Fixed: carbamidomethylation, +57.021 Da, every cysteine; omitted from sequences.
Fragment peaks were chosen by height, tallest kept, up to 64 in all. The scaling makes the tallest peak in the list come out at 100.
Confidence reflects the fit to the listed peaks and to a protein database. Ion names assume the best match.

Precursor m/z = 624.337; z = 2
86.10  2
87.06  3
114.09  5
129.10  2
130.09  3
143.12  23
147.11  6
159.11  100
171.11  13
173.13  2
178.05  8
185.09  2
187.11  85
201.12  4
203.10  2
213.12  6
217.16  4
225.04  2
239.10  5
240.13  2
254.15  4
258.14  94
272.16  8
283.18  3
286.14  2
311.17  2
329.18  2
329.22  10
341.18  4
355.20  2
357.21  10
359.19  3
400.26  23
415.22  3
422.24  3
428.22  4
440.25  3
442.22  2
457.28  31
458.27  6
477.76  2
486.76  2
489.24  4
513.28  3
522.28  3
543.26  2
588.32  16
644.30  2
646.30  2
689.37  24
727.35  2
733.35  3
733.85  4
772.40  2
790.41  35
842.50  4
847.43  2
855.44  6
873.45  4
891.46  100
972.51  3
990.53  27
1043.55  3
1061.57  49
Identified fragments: 147.11: y1, 400.26: y4, 457.28: y5, 588.32: y6, 689.37: y7, 790.41: y8, 891.46: y9, 990.53: y10, 1061.57: y11, 187.11: b2, 258.14: b3, 357.21: b4, 129.10: y1-H2O, 130.09: y1-NH3, 772.40: y8-H2O, 873.45: y9-H2O, 972.51: y10-H2O, 486.76: y10-H2O++, 1043.55: y11-H2O, 522.28: y11-H2O++, 240.13: b3-H2O, 440.25: b5-H2O, 159.11: a2, 329.22: a4, 143.12: VA-CO internal, 171.11: VA internal, 173.13: VT-CO internal, 185.09: TT-H2O internal, 201.12: VT internal, 203.10: TT internal, 254.15: PGV internal, 272.16: AVT internal, 311.17: GPGV internal
Proposed peptide: SVAVTTTMGPGVK
Est. probability: 99%
PTMs: none
Calculated monoisotopic mass: 1246.6591 Da
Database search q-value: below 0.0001
Protein: Large ribosomal subunit protein uL1 (rplA, P66091)
Residues: 211-223
Organism: Staphylococcus aureus
Observed mass: 1246.659 Da

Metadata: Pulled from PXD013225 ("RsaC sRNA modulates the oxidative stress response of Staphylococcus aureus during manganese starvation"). Sample organism: Staphylococcus aureus. The study examines how the atypical small RNA RsaC of Staphylococcus aureus controls the oxidative stress response, manganese import and nutritional immunity. Label-free proteomics compared cytoplasmic proteins of tested strains grown for 6 h in BHI or in manganese-depleted (chelex-treated) BHI with or without added MnCl2. Conditions of this sample: material: cytoplasmic proteins; method: label-free nanoLC-MS/MS. Peptides were generated by digestion with trypsin.